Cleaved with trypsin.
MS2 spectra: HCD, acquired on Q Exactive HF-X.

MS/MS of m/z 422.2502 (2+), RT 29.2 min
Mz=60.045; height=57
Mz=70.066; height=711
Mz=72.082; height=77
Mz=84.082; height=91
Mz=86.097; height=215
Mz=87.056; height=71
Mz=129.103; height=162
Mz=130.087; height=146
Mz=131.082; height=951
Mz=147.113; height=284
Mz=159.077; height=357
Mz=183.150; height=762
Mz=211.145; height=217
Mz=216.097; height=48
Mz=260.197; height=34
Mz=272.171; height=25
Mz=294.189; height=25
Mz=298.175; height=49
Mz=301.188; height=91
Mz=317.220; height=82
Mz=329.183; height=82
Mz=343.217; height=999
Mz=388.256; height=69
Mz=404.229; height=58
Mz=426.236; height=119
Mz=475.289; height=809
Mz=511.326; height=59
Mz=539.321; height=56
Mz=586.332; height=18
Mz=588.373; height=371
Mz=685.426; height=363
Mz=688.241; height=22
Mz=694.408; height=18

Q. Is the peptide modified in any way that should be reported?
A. No, none to report.

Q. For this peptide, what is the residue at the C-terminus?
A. Lysine (K)

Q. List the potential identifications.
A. SAPISAGIK
Assignment confidence: 99%

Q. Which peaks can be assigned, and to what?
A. [(60.045, "a1"), (70.066, "imm. P"), (84.082, "imm. K-17"), (86.097, "imm. L/I"), (129.103, "y1-18"), (130.087, "y1-17"), (131.082, "a2"), (147.113, "y1"), (159.077, "b2"), (183.150, "internal PI-28"), (211.145, "internal PI"), (216.097, "internal SAG"), (260.197, "y2"), (298.175, "internal PIS"), (317.220, "y3"), (329.183, "internal ISAG"), (343.217, "y7(2+)"), (388.256, "y4"), (426.236, "internal PISAG"), (475.289, "y5"), (539.321, "internal PISAGI"), (588.373, "y6"), (685.426, "y7")]